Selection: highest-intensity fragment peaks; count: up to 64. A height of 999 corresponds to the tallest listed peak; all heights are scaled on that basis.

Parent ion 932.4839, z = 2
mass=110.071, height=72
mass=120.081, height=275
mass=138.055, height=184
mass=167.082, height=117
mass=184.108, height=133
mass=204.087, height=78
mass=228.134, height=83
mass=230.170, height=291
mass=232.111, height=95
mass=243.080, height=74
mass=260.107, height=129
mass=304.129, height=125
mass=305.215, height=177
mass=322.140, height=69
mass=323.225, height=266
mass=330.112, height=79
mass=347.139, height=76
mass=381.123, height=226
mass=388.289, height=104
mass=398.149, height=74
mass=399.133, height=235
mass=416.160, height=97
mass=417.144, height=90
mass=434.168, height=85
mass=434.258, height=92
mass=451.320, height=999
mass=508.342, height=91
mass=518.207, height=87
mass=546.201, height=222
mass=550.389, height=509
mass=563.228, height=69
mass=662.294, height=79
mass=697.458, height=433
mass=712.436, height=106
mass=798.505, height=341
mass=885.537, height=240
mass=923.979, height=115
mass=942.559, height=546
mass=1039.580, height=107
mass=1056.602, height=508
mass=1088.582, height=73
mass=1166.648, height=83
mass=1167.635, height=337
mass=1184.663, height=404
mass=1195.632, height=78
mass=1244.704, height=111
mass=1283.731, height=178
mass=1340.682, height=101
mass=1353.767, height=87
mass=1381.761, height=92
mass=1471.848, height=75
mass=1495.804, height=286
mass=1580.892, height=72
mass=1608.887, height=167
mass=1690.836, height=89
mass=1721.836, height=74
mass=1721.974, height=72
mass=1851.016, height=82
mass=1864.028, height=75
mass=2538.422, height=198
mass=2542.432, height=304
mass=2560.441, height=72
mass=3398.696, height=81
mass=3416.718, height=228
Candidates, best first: {"QMSSFVQNGSTFVK[TMTpro]": "high"}
Elemental formula: C76[13C]7H131N19[15N]2O25S
Calculated mass: 1862.9521 Da
Matched intensity: 57%
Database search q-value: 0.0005
Order not shown by the fragments: Q1-M2
Assignments: 451.320 -> y1, 942.559 -> y6, 550.389 -> y2, 1056.602 -> y7, 697.458 -> y3, 1184.663 -> y8, 798.505 -> y4, 1167.635 -> y8-NH3, 120.081 -> imm. F, 885.537 -> y5, 1283.731 -> y9, 305.215 -> whole tag, 260.107 -> b2, 304.129 -> internal SSF-H2O, 923.979 -> prec-NH3++, 1039.580 -> y7-NH3, 416.160 -> b4-H2O, 232.111 -> a2, 417.144 -> b4-NH3, 434.168 -> b4, 228.134 -> internal VQ, 1166.648 -> y8-H2O, 330.112 -> b3-NH3, 662.294 -> b6-H2O, 347.139 -> b3, 243.080 -> b2-NH3, 322.140 -> internal SSF, 563.228 -> b5-H2O

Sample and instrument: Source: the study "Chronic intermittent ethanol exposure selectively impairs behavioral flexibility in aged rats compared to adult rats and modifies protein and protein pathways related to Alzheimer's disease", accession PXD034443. Taxon: Rattus norvegicus. Experimental condition: material: hippocampus; time: young adult (8 weeks old at start); tmt mix: ethanol gavage and water gavage rats; fraction: 2. Proteins were digested with trypsin. Instrument of acquisition: Q Exactive HF.